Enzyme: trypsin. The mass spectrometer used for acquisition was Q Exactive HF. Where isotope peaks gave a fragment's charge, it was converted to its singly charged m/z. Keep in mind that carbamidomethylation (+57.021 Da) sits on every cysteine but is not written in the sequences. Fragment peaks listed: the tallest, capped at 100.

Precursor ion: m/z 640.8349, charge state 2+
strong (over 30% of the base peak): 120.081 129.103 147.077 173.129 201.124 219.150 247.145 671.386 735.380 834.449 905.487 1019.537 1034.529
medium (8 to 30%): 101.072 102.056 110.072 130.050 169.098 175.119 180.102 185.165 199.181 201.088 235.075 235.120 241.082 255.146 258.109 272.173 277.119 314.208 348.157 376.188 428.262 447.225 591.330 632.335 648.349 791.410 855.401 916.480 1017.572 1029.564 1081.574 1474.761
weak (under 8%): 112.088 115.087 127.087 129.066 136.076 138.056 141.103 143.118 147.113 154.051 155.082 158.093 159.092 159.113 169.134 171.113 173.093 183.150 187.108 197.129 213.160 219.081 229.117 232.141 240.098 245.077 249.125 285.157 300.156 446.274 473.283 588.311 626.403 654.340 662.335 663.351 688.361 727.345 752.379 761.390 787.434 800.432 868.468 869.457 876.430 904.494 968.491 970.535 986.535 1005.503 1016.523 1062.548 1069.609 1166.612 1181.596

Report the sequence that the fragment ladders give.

The neutral mass is 1279.655 Da for the 2+ precursor at m/z 640.8349.

y series (read from the C-terminus; start 19.018, water plus a proton):
y1 175.119: +156.101 = R
y2 272.173: +97.054 = P
y 428.262: +156.089 = a gap that fits R, or G + V (order open)
y 591.330: +163.068 = Y
y 648.349: +57.019 = G
y 735.380: +87.031 = S
y 834.449: +99.069 = V
y 905.487: +71.038 = A
y 1034.529: +129.042 = E
y 1181.596: +147.067 = F
Interval from the last y ion to the full peptide (MH+): 99.07 = V

We read the b series from the N-terminus, starting from a proton (1.007):
b2 247.145: +246.138 = a gap that fits F + V (order open)
b3 376.188: +129.043 = E
b4 447.225: +71.037 = A

What the steps support is VFEAVSGY[156.089 Da]PR; they leave the rest open.

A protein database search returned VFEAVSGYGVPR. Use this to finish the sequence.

GV weighs 156.090, for the gap of 156.089.
The peptide's calculated mass is 1279.656 Da.

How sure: 99%
Peak annotations: 102.056 is E immonium, 112.088 is R-NH3 immonium, 120.081 is F immonium, 136.076 is Y immonium, 143.118 is int. AV-CO, 158.093 is y1-NH3, 159.113 is int. VS-CO, 169.098 is int. VS-H2O, 169.134 is int. VP-CO, 171.113 is int. AV, 173.093 is int. EA-CO, 175.119 is y1, 187.108 is int. VS, 197.129 is int. VP, 201.088 is int. EA, 219.150 is a2, 247.145 is b2, 249.125 is int. FE-CO, 255.146 is y2-NH3, 272.173 is y2, 277.119 is int. FE, 300.156 is int. EAV, 348.157 is int. FEA, 376.188 is b3, 428.262 is y4, 447.225 is b4, 591.330 is y5, 648.349 is y6, 735.380 is y7, 834.449 is y8, 905.487 is y9, 1016.523 is y10-H2O, 1034.529 is y10, 1181.596 is y11